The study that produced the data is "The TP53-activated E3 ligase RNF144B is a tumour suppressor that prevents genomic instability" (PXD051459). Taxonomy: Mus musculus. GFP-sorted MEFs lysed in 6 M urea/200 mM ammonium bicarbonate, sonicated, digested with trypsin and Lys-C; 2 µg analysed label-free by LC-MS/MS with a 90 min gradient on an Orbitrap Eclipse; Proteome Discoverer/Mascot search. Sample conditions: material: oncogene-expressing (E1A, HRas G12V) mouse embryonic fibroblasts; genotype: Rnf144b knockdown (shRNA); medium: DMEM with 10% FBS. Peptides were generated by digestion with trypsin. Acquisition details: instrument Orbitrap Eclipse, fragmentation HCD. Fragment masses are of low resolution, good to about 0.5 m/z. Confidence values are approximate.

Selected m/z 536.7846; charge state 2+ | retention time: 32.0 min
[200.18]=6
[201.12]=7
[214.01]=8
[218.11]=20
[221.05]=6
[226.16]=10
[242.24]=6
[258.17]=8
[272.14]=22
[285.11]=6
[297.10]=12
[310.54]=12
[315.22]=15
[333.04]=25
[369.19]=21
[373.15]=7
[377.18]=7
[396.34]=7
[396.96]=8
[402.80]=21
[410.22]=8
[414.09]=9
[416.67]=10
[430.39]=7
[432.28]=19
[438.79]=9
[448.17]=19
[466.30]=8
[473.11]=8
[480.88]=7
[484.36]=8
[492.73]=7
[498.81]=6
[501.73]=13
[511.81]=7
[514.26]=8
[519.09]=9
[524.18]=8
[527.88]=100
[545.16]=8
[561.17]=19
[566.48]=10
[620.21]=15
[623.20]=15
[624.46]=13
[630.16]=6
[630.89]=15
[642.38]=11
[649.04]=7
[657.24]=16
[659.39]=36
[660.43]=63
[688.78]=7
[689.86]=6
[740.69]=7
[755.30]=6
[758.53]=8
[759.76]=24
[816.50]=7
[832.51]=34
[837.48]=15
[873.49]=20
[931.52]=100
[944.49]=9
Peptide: QADVNLVN(deam)AK
Reliability: very strong, 99%
Close rivals: none close
Chemical formula: C45H77N13O17; Theoretical neutral mass: 1071.5560 Da; Protein: D-3-phosphoglycerate dehydrogenase (Phgdh, Q61753); Protein positions: 385-394; Taxon: Mus musculus; Neutral mass: 1071.555 Da; Order taken from the database: A9-K10
Matched peaks: 218.11: y2; 333.04: y3; 432.28: y4; 545.16: y5; 659.39: y6; 758.53: y7; 873.49: y8; 944.49: y9; 414.09: b4; 201.12: y2-17; 642.38: y6-17; 297.10: b3-18; 396.34: b4-18; 623.20: b6-18; 837.48: b8-18; 315.22: b3 or y3-18; 527.88: prec-18^2